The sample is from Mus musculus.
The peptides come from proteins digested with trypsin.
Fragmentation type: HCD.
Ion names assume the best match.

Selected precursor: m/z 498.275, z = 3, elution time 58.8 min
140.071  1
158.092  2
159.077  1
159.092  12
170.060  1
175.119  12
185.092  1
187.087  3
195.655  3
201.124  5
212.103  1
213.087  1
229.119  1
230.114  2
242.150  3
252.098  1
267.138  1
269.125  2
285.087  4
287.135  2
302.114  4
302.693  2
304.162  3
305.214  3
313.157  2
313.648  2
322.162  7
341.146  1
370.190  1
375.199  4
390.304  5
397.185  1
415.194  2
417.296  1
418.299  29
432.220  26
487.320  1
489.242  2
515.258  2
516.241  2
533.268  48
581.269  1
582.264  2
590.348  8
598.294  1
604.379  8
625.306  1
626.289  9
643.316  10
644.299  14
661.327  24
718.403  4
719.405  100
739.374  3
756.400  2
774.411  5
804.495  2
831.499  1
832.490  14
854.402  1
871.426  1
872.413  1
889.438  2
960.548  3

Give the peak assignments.
  175.119 y1+ +R
  304.162 y2+ +E
  375.199 y3+ +A
  432.220 y4+ +G
  533.268 y5+ +T
  267.138 y5++
  661.327 y6+ +Q
  774.411 y7+ +L
  889.438 y8+ +D
  418.299 b1+ +[+304.2071]-I
  604.379 b2+ +W
  719.405 b3+ +D
  832.490 b4+ +L
  960.548 b5+ +Q
  158.092 y1-NH3+
  287.135 y2-NH3+
  415.194 y4-NH3+
  515.258 y5-H2O+
  516.241 y5-NH3+
  643.316 y6-H2O+
  644.299 y6-NH3+
  322.162 y6-H2O++
  756.400 y7-H2O+
  871.426 y8-H2O+
  872.413 y8-NH3+
  390.304 a1+
  804.495 a4+
  159.077 internal TG
  201.124 internal DL-CO
  212.103 internal QT-H2O
  229.119 internal DL
  230.114 internal QT
  242.150 internal LQ
  302.114 internal WD
  159.092 immonium W
  305.214 tag ion

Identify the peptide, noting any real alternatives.
[+304.2071]-IWDLQTGAER
Estimated probability: 99%